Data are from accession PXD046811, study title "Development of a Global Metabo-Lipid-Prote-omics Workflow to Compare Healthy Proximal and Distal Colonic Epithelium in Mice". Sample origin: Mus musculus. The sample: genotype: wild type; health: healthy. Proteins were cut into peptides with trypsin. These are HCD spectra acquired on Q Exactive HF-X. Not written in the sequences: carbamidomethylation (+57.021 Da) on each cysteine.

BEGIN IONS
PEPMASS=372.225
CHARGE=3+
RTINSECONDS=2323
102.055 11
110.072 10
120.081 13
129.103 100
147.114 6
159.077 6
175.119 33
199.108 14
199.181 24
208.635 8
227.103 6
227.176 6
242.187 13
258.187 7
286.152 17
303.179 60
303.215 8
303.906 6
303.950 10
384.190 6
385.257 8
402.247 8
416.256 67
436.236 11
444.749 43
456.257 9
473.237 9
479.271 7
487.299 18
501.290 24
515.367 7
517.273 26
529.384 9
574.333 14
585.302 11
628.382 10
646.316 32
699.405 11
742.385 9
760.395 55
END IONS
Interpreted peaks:
175.119 y1
303.179 y2
208.635 y3^2
487.299 y4
574.333 y5
760.395 y7
444.749 y8^2
501.290 y9^2
227.176 b2
699.405 b7
286.152 y2-NH3
742.385 y7-H2O
436.236 y8-NH3^2
199.181 a2
159.077 SA internal
242.187 LK internal
102.055 imm. E
Candidates:
- LLKGESALQR - high
Molecular formula: C48H87N15O15
Calculated mass: 1113.6506 Da
Bonds covered: 8 of 9
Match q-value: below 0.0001
Observed mass: 1113.653 Da
Order taken from the database: G4-E5